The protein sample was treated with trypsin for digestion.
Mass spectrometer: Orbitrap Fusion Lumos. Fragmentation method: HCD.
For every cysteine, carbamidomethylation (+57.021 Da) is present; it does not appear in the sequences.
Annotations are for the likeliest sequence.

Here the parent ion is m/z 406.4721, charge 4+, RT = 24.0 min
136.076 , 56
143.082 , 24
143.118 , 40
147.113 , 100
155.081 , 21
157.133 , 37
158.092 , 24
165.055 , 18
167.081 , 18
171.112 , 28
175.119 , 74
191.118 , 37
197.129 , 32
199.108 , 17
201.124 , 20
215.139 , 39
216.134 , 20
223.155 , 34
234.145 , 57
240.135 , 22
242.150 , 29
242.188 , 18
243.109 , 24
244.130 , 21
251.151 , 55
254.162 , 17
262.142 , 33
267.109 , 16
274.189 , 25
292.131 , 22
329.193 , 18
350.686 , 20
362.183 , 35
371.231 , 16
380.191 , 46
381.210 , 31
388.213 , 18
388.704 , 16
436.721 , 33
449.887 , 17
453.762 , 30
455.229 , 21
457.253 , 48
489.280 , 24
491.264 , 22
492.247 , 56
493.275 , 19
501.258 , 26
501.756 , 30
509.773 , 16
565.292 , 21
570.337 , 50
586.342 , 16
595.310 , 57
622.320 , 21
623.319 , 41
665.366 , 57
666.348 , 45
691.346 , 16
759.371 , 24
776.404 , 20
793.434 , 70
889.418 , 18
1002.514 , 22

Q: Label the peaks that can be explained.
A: 147.113: y1; 216.134: y2-H2O; 234.145: y2; 242.188: b2; 371.231: b3; 381.210: y3; 491.264: y4-H2O; 492.247: y4-NH3; 501.756: y8^2; 623.319: y5; 691.346: y11^2; 889.418: y7; 1002.514: y8

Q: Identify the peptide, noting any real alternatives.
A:
1) LKELHLEHNQFSK: 0.99

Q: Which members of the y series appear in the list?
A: y1, y2, y3, y5, y7, y8 and y11.

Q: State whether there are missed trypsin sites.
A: 1 altogether: after K2.